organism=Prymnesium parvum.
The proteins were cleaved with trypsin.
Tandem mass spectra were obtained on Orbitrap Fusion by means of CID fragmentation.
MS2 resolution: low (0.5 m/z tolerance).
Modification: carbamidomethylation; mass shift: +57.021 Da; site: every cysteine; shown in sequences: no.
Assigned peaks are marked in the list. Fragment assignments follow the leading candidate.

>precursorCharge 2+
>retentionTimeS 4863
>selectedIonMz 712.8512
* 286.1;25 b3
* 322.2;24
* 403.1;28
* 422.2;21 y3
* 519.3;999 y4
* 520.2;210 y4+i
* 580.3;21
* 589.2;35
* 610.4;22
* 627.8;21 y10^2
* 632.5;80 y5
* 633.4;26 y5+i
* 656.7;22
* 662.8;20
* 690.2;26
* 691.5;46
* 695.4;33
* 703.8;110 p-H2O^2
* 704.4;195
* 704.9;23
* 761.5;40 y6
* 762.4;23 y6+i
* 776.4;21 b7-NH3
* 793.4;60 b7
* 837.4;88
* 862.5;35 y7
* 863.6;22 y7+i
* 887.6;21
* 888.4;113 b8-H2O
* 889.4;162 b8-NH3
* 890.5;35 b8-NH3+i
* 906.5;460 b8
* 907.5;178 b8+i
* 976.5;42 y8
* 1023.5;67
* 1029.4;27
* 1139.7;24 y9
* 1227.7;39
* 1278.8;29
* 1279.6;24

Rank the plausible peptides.
* GIDYNTEIPFQK (firm, 99%)

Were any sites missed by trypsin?
None present.

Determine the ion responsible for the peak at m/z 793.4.
That's b7 at m/z 793.4, in other words the first 7 residues (GIDYNTE), charge 1+.

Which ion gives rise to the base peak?
Ion y4 is the peak at m/z 519.3: the last 4 residues (PFQK), charge 1+.